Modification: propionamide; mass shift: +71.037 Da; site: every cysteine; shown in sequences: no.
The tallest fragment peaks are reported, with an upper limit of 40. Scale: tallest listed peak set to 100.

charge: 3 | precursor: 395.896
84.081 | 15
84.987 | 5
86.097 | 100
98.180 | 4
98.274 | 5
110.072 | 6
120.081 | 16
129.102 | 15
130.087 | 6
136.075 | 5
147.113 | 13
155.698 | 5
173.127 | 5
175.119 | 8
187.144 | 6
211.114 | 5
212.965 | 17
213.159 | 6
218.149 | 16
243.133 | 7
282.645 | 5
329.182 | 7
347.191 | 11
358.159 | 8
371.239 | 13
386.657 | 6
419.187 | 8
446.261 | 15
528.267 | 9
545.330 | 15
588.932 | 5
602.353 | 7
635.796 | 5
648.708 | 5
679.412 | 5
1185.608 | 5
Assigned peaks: y1 at 147.113; y2 at 218.149; y3 at 347.191; y4 at 446.261; y5 at 545.330; b2 at 243.133; b3 at 358.159; b5 at 528.267; y1-H2O at 129.102; y1-NH3 at 130.087; y3-H2O at 329.182; int(LV) at 213.159; imm(K-NH3) at 84.081; imm(L/I) at 86.097
Candidate: LEDVALVVEAK - 99%
PTMs: none; Chemical formula: C53H92N12O18; Theoretical neutral mass: 1184.6653 Da; Bonds covered: 8 of 10; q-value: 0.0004; Source protein: Xaa-Pro aminopeptidase 2 (XPNPEP2, E1B735)

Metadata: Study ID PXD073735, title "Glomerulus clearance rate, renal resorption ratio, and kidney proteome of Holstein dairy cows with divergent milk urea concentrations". Species: Bos taurus. Digest: trypsin. Source instrument: Q Exactive HF.